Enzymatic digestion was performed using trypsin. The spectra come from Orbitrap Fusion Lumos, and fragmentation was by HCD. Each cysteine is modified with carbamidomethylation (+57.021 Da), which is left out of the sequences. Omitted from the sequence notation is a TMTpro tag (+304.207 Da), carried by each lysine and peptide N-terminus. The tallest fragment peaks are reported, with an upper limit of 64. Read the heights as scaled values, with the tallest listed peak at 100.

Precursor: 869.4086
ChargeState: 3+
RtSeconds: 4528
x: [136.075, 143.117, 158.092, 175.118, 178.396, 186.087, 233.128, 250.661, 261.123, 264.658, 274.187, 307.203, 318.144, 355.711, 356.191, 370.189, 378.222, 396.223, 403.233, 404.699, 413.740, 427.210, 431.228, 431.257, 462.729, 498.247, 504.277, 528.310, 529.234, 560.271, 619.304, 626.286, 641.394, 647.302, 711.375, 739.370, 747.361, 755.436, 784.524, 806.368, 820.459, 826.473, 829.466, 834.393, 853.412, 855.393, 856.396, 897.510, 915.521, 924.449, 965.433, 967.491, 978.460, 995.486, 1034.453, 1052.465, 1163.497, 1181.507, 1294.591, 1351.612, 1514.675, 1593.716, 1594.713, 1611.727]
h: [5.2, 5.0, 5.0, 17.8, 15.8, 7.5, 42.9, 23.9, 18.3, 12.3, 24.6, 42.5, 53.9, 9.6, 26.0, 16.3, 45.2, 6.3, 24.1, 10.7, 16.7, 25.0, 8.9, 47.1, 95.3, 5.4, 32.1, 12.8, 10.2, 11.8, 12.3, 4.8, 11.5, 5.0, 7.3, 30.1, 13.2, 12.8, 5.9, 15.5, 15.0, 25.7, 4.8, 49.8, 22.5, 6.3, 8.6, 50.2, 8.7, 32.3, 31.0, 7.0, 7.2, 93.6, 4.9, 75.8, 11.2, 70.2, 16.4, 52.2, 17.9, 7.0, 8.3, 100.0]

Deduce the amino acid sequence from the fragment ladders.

The precursor ion (m/z 869.4086, charge 3+) has a neutral mass of 2605.204 Da.

The y-ion series, read from the C-terminus, with a start of 19.018 (water plus a proton):
y1 175.118: +156.100 = R
y2 274.187: +99.069 = V
y3 403.233: +129.046 = E
y4 504.277: +101.044 = T
y5 619.304: +115.027 = D
y6 747.361: +128.057 = Q
y7 834.393: +87.032 = S
y8 965.433: +131.040 = M
y9 1052.465: +87.032 = S
y10 1181.507: +129.042 = E
y11 1294.591: +113.084 = L/I
y12 1351.612: +57.021 = G
y13 1514.675: +163.063 = Y
y14 1611.727: +97.052 = P
Whole peptide (MH+) minus the last y ion: 994.48 = residues left unassigned

With a proton (1.007) as the starting point, the b ladder from the N-terminus reads:
b 529.234: +528.227 = residues left unassigned
b 626.286: +97.052 = P
b 739.370: +113.084 = L/I
b 853.412: +114.042 = N
b 924.449: +71.037 = A
b 995.486: +71.037 = A

From these steps alone: (528.227 Da)PLNAAPYGLESMSQDTEVR. Read L as L or I.

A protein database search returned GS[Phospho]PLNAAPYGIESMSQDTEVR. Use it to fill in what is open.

The gap of 528.227 is [TMTpro]-GS[Phospho], calculated 528.227.
Calculated mass 2605.206 Da; observed 2605.204 Da.

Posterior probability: 99%
Fragment assignments:
1611.73	y14
995.49	b7
1052.47	y9
1181.51	y10
318.14	int. PYG
1351.61	y12
897.51	b7-H3PO4
834.39	y7
431.26	b2-H3PO4
233.13	int. PY-CO
924.45	b6
504.28	y4
965.43	y8
739.37	b4
826.47	b6-H3PO4
274.19	y2
403.23	y3
853.41	b5
261.12	int. PY
1514.68	y13
175.12	y1
1294.59	y11
806.37	y14++
747.36	y6
528.31	b3-H3PO4
755.44	b5-H3PO4
619.30	y5
560.27	int. PYGIE
641.39	b4-H3PO4
1163.50	y10-H2O
529.23	b2
431.23	int. PYGI
1594.71	y14-NH3
186.09	int. NA
711.38	a4
978.46	b7-NH3
1593.72	y14-H2O
967.49	a7
396.22	int. PLNA
136.08	immonium Y
647.30	int. PYGIES
158.09	y1-NH3
1034.45	y9-H2O
626.29	b3